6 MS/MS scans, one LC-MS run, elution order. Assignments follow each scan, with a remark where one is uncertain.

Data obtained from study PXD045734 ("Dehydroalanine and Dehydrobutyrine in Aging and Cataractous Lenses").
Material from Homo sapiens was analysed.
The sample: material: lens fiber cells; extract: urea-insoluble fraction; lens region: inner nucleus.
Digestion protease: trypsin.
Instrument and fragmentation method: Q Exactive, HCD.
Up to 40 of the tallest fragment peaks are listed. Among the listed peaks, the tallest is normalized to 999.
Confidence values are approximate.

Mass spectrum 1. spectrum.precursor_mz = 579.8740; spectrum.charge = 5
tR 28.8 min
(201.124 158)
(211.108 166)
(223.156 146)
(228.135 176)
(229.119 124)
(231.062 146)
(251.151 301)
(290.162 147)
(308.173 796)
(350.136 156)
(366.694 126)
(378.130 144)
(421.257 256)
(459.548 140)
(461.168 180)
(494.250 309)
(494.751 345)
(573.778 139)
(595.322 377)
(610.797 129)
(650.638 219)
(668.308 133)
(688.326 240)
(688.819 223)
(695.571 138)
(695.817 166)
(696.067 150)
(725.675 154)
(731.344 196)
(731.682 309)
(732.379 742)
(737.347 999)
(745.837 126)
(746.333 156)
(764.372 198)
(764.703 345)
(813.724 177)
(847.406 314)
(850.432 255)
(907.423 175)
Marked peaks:
595.322,y_5
732.379,y_6
366.694,y_6²⁺
847.406,y_7
688.326,y_11²⁺
745.837,y_12²⁺
650.638,y_16³⁺
731.344,y_18³⁺
764.372,y_19³⁺
228.135,b_2
211.108,b_2-NH3
308.173,int IHG
378.130,int DDF
731.682,y_18³⁺+i
746.333,y_12²⁺+i
764.703,y_19³⁺+i
Proposed peptides:
1. VQDDFVEIHGKHN(+0.98)ERQDDHGYISR | leaning
2. VQDDFVEIHGKHNERQ(+0.98)DDHGYISR | doubtful
The peaks do not settle the modification site.

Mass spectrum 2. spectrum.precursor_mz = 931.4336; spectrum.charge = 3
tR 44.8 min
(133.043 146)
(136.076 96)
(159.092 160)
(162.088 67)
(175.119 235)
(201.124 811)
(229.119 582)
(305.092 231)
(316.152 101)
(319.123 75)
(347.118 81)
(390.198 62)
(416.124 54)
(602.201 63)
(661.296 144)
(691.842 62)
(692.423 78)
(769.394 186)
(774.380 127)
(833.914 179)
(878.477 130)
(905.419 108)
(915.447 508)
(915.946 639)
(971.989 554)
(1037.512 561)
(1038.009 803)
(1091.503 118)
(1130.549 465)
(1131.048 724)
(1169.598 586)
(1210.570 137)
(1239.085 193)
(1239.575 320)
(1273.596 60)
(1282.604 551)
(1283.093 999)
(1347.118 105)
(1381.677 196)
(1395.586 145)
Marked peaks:
175.119,y_1
878.477,y_7
1169.598,y_9
1381.677,y_11
769.394,y_12²⁺
833.914,y_13²⁺
915.447,y_14²⁺
971.989,y_15²⁺
1037.512,y_16²⁺
1130.549,y_17²⁺
1210.570,y_18²⁺
1239.085,y_19²⁺
1282.604,y_20²⁺
1347.118,y_21²⁺
229.119,b_2
316.152,b_3
1273.596,y_20-H2O²⁺
201.124,a_2
305.092,int SGC(+57.02)
319.123,int C(+57.02)W-CO
347.118,int C(+57.02)W
133.043,immonium C(cam)
136.076,immonium Y
159.092,immonium W
915.946,y_14²⁺+i
1038.009,y_16²⁺+i
1131.048,y_17²⁺+i
Proposed peptides:
1. VESGC(+57.02)WMLYERPN(+0.98)YQGQ(+0.98)QYLLR | leaning
2. VESGC(+57.02)WMLYERPN(+0.98)YQGQQ(+0.98)YLLR | doubtful
The peaks do not settle the modification site.

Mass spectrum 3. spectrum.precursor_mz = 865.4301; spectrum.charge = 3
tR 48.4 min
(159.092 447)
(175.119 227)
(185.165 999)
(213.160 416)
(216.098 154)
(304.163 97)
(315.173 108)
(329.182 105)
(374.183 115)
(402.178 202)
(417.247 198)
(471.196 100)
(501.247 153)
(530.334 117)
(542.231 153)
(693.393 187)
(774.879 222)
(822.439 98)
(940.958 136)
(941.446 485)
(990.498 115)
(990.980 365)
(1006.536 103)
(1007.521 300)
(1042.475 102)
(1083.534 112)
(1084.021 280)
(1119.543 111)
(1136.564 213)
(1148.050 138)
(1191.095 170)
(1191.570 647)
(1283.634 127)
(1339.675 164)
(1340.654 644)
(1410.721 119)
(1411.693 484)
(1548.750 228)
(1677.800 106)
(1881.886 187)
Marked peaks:
175.119,y_1
304.163,y_2
417.247,y_3
530.334,y_4
693.393,y_5
822.439,y_6
1007.521,y_8
1136.564,y_9
1283.634,y_10
1340.654,y_11
1411.693,y_12
1548.750,y_13
774.879,y_13²⁺
1677.800,y_14
1881.886,y_16
941.446,y_16²⁺
990.980,y_17²⁺
1084.021,y_18²⁺
1119.543,y_19²⁺
1148.050,y_20²⁺
1191.570,y_21²⁺
213.160,b_2
990.498,y_8-NH3
185.165,a_2
216.098,int SGA
329.182,int LSGA
402.178,int SGAW
159.092,immonium W
Proposed peptides:
1. VLSGAWVGFEHAGFQ(+0.98)GQQ(+0.98)YILER | fairly confident

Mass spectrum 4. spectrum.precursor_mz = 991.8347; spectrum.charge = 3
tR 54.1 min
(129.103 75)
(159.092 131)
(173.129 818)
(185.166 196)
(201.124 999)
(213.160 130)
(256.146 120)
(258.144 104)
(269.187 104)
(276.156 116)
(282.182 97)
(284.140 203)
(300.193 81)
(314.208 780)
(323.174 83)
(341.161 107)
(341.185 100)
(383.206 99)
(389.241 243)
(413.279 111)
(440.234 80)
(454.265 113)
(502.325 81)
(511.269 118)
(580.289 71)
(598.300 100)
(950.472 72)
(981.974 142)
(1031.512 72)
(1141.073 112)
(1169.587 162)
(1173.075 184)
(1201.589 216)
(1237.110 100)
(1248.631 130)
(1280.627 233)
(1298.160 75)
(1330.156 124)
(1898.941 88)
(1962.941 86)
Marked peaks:
276.156,y_2
389.241,y_3
502.325,y_4
1962.941,y_16
981.974,y_16²⁺
1031.512,y_17²⁺
1173.075,y_19²⁺
1201.589,y_20²⁺
1237.110,y_21²⁺
1280.627,y_22²⁺
1330.156,y_23²⁺
201.124,b_2
314.208,b_3
413.279,b_4
129.103,y_1-H2O
258.144,y_2-H2O
1898.941,y_16-CH4SO
1141.073,y_19-CH4SO²⁺
1169.587,y_20-CH4SO²⁺
1298.160,y_23-CH4SO²⁺
173.129,a_2
185.166,int IV-CO
213.160,int IV
256.146,int PW-CO
282.182,int IVS-H2O
284.140,int PW
300.193,int IVS
341.161,int GPW
440.234,int GPWV
159.092,immonium W
Proposed peptides:
1. SIIVSAGPWVAFEQSN(+0.98)FRGEM(+15.99)FILEK as its M+1 isotope | leaning
2. SIIVSAGPWVAFEQ(+0.98)SNFRGEM(+15.99)FILEK as its M+1 isotope | doubtful

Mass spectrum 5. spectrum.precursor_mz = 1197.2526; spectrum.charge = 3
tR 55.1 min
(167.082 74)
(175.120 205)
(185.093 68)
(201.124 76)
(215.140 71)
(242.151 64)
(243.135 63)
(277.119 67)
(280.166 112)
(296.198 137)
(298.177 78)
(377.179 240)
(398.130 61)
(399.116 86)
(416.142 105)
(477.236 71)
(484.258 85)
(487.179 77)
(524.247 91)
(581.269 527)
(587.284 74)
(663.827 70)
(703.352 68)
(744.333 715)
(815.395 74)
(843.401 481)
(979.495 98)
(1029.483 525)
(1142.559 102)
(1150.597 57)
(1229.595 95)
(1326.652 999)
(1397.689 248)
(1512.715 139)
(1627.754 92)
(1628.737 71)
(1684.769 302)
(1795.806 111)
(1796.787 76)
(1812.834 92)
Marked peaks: none
Proposed peptides: not identified

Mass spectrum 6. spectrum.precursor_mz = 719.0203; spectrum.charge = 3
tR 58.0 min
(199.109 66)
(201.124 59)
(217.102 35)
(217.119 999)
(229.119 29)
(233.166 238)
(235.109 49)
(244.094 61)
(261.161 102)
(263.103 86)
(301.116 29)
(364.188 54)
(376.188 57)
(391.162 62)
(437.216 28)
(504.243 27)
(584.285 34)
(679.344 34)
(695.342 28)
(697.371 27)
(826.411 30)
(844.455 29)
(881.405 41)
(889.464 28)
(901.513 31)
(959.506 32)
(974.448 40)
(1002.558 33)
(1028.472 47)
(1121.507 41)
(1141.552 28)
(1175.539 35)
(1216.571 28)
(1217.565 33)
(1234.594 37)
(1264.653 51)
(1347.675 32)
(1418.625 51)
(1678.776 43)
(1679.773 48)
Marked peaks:
217.119,y_2
364.188,y_3
679.344,y_12²⁺
826.411,y_14²⁺
261.161,b_2
376.188,b_3
504.243,b_4
1121.507,b_9
1234.594,b_10
1347.675,b_11
1678.776,b_14
199.109,y_2-H2O
1216.571,b_10-H2O
1217.565,b_10-NH3
233.166,a_2
201.124,int DL-CO
229.119,int DL
235.109,int FD-CO
244.094,int DQ
263.103,int FD
391.162,int FDQ
437.216,int GEHL
1679.773,b_14+i
Proposed peptides:
1. LFDQFFGEHLLESDLFPT | confident